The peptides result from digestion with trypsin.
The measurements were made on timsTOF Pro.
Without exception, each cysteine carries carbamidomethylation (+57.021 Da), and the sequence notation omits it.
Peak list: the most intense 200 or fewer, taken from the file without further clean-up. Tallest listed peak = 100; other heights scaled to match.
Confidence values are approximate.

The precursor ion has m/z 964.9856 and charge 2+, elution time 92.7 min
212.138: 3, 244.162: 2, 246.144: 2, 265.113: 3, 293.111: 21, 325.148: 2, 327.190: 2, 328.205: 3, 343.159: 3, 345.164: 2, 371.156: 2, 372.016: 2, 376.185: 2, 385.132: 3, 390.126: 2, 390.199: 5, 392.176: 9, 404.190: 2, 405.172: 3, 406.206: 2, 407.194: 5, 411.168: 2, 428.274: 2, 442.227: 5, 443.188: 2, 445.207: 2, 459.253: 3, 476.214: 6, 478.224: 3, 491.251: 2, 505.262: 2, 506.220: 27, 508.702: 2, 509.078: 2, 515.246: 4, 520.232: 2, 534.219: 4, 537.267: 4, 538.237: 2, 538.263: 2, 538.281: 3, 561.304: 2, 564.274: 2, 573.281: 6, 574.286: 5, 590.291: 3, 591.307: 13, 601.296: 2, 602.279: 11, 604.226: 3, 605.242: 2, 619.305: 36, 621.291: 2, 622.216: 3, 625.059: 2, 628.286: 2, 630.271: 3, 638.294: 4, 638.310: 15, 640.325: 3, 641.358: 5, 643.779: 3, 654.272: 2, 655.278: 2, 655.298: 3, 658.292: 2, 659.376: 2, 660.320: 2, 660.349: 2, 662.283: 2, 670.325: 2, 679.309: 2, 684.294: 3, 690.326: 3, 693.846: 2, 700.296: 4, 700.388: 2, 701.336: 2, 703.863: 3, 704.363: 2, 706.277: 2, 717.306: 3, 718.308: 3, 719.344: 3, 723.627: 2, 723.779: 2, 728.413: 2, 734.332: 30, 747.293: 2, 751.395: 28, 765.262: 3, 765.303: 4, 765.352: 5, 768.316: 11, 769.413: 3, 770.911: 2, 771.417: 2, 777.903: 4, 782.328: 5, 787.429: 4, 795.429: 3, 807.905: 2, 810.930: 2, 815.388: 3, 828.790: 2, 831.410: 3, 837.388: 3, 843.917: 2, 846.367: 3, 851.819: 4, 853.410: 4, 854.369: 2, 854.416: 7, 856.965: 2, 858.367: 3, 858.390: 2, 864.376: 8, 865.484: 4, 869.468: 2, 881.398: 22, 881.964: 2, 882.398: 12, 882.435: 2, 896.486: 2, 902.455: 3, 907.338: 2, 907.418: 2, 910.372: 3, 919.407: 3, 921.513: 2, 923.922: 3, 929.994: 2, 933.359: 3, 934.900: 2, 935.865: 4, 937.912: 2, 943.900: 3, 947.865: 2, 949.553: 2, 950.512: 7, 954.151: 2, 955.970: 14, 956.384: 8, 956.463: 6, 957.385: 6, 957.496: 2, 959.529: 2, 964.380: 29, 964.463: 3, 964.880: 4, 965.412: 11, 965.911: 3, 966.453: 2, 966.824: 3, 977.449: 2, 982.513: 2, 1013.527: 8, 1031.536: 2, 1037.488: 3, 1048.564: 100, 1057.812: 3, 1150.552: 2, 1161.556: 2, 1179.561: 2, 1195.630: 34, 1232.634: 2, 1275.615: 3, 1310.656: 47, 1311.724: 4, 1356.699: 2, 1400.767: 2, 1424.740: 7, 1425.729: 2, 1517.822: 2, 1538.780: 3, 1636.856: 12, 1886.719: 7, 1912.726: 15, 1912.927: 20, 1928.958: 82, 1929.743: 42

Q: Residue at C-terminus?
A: Lysine (K)

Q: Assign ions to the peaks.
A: 265.11 a2, 293.11 b2, 325.15 internal EVN-H2O, 343.16 internal EVN, 376.19 internal IDF, 390.20 y3, 392.18 b3, 442.23 internal VNID, 478.22 a4, 506.22 b4, 520.23 y4-NH3, 537.27 y4, 591.31 a5, 601.30 b5-H2O, 602.28 b5-NH3, 619.31 b5, 621.29 y5-NH3, 638.31 y5, 659.38 internal PSILTF, 703.86 y12-NH3²⁺, 704.36 y12-NH3²⁺ 13C, 717.31 b6-NH3, 734.33 b6, 751.40 y6, 853.41 a7, 864.38 b7-NH3, 881.40 b7, 882.40 b7 13C, 955.97 precursor-H2O²⁺, 1031.54 y9-NH3, 1048.56 y9, 1195.63 y10, 1310.66 y11, 1636.86 y14, 1928.96 precursor

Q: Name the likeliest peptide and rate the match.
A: YEVNIDFPSILTFQDK
Confidence in the match: near certain, 99%

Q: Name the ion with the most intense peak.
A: The peak at m/z 1048.564 is the ion y9, which here means the last 9 residues (PSILTFQDK), charge 1+.